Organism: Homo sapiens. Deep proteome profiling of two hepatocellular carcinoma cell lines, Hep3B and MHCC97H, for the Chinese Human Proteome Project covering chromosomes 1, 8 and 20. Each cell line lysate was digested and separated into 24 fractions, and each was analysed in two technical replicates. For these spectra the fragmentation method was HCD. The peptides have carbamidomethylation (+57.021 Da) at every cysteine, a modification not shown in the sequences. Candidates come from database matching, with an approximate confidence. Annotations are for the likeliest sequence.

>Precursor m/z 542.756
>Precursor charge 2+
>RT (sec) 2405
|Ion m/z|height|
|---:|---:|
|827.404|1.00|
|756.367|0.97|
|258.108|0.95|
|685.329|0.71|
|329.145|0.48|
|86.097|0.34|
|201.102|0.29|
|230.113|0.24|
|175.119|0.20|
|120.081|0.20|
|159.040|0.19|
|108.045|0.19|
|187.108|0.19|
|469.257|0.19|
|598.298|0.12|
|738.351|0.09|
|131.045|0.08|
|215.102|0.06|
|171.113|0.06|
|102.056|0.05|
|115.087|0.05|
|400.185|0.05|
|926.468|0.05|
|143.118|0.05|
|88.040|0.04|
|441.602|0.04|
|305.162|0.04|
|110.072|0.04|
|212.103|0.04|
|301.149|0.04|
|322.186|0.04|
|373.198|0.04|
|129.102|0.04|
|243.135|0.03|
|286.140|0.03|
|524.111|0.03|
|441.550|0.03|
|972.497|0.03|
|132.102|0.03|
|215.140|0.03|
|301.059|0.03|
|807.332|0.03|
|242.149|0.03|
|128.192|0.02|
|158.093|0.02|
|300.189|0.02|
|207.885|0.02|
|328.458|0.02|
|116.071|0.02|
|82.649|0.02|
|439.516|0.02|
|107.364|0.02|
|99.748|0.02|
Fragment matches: y1 (175.119) | y2 (322.186) | y3 (469.257) | y4 (598.298) | y5 (685.329) | y6 (756.367) | y7 (827.404) | y8 (926.468) | b1 (159.040) | b2 (258.108) | b3 (329.145) | b4 (400.185) | y1-NH3 (158.093) | y2-NH3 (305.162) | y6-H2O (738.351) | a1 (131.045) | a2 (230.113) | a3 (301.149) | int VA-CO (143.118) | int VA (171.113) | int VAA (242.149) | immonium D (88.040) | immonium E (102.056) | immonium F (120.081)
Interpretation: (carb)-DVAASEFFR, 0.99
Modifications: carbamylation on the N-terminus
Elemental formula: C48H69N13O16
Calculated monoisotopic mass: 1083.4985 Da
Bond coverage: 8 of 8
Source protein: Alpha-enolase (ENO1, P06733)
Residues: 245-253
Protein's organism: Homo sapiens
Precursor neutral mass: 1083.497 Da
Residues the ladder does not order: none